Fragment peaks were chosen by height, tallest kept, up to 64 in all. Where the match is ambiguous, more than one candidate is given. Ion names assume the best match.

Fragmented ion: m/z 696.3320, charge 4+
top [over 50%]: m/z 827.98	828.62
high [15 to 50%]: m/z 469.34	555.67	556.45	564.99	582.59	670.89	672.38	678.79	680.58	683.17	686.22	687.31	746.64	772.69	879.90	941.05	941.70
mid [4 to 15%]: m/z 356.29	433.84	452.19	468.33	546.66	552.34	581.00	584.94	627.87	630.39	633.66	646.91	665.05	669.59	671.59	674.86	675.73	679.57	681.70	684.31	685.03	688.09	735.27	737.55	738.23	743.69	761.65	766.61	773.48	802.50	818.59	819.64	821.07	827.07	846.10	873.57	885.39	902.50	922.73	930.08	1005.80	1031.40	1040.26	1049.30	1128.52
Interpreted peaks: 468.33 -> y4+, 555.67 -> y5+ +S, 902.50 -> y8+ +ESM, 1031.40 -> y9+ +E, 1128.52 -> y10+ +P, 564.99 -> y10++, 582.59 -> b11++, 746.64 -> b14++ +VDN, 827.98 -> b15++ +Y, 941.05 -> b17++ +PE, 627.87 -> b17+++, 1005.80 -> b18++ +E, 670.89 -> b18+++, 772.69 -> b21+++ +SMS, 846.10 -> b23+++ +YG, 680.58 -> b13-H2O++, 686.22 -> y6+ or b7+, 1040.26 -> b19-H2O++ or y18-H2O++
Likeliest peptide: TGENGKVVHIQVDNYPEESMSYGTK
Assignment confidence: 99%
Next best: none close
Modifications: none | Formula: C119H184N32O43S | Explained intensity: 41% | Bond coverage: 9 of 24 | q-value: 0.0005 | Precursor neutral mass: 2781.299 Da | Stretches of unproven order: T1-Q11, V12-N14, S19-M20, Y22-G23, T24-K25

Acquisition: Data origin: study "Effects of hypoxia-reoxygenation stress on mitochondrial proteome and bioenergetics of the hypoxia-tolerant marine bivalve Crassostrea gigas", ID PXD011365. The analysed material came from Magallana gigas. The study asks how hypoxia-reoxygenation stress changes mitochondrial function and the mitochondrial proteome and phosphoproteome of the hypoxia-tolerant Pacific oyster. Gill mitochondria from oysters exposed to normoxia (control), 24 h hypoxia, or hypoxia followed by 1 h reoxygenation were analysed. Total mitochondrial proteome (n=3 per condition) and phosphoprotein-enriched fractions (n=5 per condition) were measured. Experimental condition: material: gill mitochondria. Proteolysis was carried out with trypsin. Fragmentation = CID. Low-resolution MS/MS; allow 0.5 m/z on fragment masses.